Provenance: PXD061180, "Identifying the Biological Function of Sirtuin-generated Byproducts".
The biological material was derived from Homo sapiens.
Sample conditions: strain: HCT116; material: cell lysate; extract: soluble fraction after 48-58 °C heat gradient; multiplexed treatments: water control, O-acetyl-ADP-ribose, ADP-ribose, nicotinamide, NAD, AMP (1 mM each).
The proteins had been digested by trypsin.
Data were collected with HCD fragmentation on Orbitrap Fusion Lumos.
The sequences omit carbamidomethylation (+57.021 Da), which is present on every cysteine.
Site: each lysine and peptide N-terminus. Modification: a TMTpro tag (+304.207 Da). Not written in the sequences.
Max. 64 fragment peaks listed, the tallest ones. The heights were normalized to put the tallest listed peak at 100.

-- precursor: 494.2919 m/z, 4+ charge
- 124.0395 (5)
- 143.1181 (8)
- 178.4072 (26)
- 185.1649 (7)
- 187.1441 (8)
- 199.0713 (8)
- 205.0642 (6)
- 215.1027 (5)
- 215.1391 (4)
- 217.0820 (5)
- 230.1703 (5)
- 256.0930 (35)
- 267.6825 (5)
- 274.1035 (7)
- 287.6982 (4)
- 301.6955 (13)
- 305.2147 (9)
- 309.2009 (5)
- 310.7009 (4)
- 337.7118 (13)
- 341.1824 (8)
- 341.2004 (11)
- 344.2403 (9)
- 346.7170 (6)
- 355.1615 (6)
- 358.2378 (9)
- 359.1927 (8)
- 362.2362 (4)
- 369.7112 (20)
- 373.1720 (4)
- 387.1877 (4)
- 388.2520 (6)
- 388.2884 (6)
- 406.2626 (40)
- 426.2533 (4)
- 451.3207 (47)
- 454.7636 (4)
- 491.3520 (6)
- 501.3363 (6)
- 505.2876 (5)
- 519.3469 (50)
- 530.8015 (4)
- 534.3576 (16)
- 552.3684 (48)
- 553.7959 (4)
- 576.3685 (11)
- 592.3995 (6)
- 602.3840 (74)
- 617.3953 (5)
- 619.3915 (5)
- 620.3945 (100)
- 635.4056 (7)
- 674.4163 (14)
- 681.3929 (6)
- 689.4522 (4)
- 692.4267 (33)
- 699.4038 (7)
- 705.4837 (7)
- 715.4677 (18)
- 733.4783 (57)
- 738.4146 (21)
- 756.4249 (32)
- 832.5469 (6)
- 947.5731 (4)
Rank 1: TLTIVDTGIGM[+15.9949]TK
Match probability: 0.50
Next best: TLTLVDTGIGM[+15.9949]TK (0.50)
Peak identities (top candidate): y1 +K at 451.32 | y2 +T at 552.37 | y3 +M[+15.9949] at 699.40 | y4 +G at 756.42 | b1 +T at 406.26 | b2 +L at 519.35 | b3 +T at 620.39 | b4 +I at 733.48 | b5 +V at 832.55 | b6 +D at 947.57 | y2-H2O at 534.36 | y2-H2O 2+ at 267.68 | y3-CH4SO at 635.41 | y3-H2O at 681.39 | y3-H2O 2+ at 341.20 | y4-CH4SO at 692.43 | y4-H2O at 738.41 | y4-H2O 2+ at 369.71 | y5-H2O 2+ at 426.25 | y6-H2O 2+ at 454.76 | y7-H2O 2+ at 505.29 | b2-H2O at 501.34 | b3-H2O at 602.38 | b4-H2O at 715.47 | a2 at 491.35 | a3 at 592.40 | a4 at 705.48 | int. LT-CO at 187.14 | int. DT-H2O at 199.07 | int. GM[+15.9949] at 205.06 | int. VD at 215.10 | int. LT at 215.14 | int. DT at 217.08 | int. DTG-H2O at 256.09 | int. DTG at 274.10 | int. VDTG at 373.17 | int. DTGI at 387.19 | whole tag at 305.21